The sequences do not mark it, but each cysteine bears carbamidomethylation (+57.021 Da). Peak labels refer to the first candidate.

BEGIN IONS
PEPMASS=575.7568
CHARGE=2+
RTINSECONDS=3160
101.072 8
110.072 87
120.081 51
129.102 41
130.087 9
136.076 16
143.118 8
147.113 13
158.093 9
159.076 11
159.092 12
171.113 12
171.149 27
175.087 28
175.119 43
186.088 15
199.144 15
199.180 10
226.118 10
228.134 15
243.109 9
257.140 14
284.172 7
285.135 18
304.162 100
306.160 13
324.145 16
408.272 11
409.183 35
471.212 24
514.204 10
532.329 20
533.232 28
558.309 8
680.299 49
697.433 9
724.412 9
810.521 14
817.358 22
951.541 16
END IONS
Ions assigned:
y1+ +R 175.119
y2+ +E 304.162
y5+ +GGN[+0.9840] 533.232
y6+ +F 680.299
y7+ +H 817.358
y7++ 409.183
b3+ +FWH 471.212
y1-NH3+ 158.093
a2+ 306.160
int(HF-CO) 257.140
int(HF) 285.135
int(WH) 324.145
H immonium 110.072
F immonium 120.081
W immonium 159.092
Proposed peptide: FWHFGGN[+0.9840]ER - very strong
PTMs: deamidation on N7
Calculated monoisotopic mass: 1149.4992 Da
Error: -0.1 ppm
From protein: Glycine N-acyltransferase (GLYAT, Q6IB77)

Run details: The sample is from Homo sapiens. Experimental condition: material: liver tissue; method: LC-MS/MS, Q Exactive HF. The peptides result from digestion with trypsin. Tandem mass spectra were obtained by HCD.